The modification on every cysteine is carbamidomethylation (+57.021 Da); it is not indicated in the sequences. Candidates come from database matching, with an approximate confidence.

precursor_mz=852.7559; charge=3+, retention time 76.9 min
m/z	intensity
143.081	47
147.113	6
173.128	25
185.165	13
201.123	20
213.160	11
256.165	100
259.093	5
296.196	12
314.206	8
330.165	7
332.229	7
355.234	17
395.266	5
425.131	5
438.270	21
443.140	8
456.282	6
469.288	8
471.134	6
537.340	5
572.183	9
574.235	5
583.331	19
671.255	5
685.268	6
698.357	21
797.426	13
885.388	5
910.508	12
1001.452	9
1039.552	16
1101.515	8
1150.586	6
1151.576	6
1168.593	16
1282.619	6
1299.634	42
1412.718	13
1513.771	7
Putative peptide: (carb)-VLVTVEEDDTIMEELVDNHGKK
P(correct): 0.99
Modifications: carbamylation on the N-terminus
Precursor error: +1.3 ppm
Intensity explained: 90%
Cleavages seen: 17 of 21
Protein: N-acetylneuraminate-9-phosphate synthase (NANS, Q9NR45)
Precursor neutral mass: 2555.246 Da
Stretches of unproven order: E6-D9, G20-K21
Fragment assignments:
143.081	47	b(1)
147.113	6	y(1)
173.128	25	internal VT-CO
185.165	13	internal LV-CO
201.123	20	internal VT
213.160	11	internal LV
256.165	100	b(2)
259.093	5	internal EE
296.196	12	internal LVT-H2O
314.206	8	internal LVT
330.165	7	internal TVE
332.229	7	y(3)
355.234	17	b(3)
395.266	5	?
425.131	5	?
438.270	21	b(4)-H2O
443.140	8	?
456.282	6	b(4)
469.288	8	y(4)
471.134	6	?
537.340	5	b(5)-H2O
572.183	9	?
574.235	5	?
583.331	19	y(5)
671.255	5	?
685.268	6	?
698.357	21	y(6)
797.426	13	y(7)
885.388	5	?
910.508	12	y(8)
1001.452	9	y(17)^2
1039.552	16	y(9)
1101.515	8	y(19)^2
1150.586	6	y(10)-H2O
1151.576	6	y(10)-NH3
1168.593	16	y(10)
1282.619	6	y(11)-NH3
1299.634	42	y(11)
1412.718	13	y(12)
1513.771	7	y(13)

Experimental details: Organism of origin: Homo sapiens. The sample: clinical group: histologically normal; time: adult; material: CD4+ T cells; extract: basic reversed-phase peptide fractionation; method: basic reversed-phase fractionation, LTQ Orbitrap Elite; fraction: 16. Digestion was done with trypsin. The method of fragmentation was HCD.